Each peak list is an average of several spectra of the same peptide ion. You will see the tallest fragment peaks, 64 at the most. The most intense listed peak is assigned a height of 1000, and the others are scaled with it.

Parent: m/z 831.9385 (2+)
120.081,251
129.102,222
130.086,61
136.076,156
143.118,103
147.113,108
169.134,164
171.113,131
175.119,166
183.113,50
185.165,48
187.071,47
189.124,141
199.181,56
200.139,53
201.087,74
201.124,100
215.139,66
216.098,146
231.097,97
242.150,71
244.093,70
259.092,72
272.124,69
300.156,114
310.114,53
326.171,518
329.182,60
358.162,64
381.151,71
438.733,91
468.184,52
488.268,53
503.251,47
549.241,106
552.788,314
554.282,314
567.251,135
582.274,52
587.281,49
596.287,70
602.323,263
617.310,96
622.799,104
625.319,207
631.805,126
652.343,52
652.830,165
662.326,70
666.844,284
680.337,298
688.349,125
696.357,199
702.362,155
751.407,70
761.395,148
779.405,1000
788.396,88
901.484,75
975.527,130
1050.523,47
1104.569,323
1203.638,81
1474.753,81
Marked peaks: 171.11 [y2-H2O], 189.12 [y2], 201.09 [internal EA], 242.15 [y3-H2O], 272.12 [internal EAA], 300.16 [internal VEA], 310.11 [b3], 326.17 [internal PVE], 358.16 [internal EVE], 381.15 [b4], 438.73 [b9²⁺], 468.18 [b5], 488.27 [b10²⁺], 549.24 [b6-H2O], 552.79 [b11²⁺], 554.28 [internal PVEVE], 567.25 [b6], 602.32 [b12²⁺], 625.32 [internal PVEVEA], 652.34 [a7], 662.33 [b7-H2O], 666.84 [b13²⁺], 680.34 [b7], 688.35 [y7], 702.36 [b14²⁺], 751.41 [a8], 761.40 [b8-H2O], 779.41 [b8], 975.53 [b10], 1104.57 [b11], 1203.64 [b12], 1474.75 [b15]
Possible peptides: {"GN(deam)HASVIVPVEVEAAVA": "99%"}
Modifications: deamidation on N2
Molecular formula: C73H119N19O25
Protein match: Cold shock-like protein CspD (cspD, P0A968)
Taxon: Escherichia coli
Stretches of unproven order: G1-H3, V16-A17

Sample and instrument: The sample material stems from Escherichia coli. The technique used to fragment the peptides was HCD.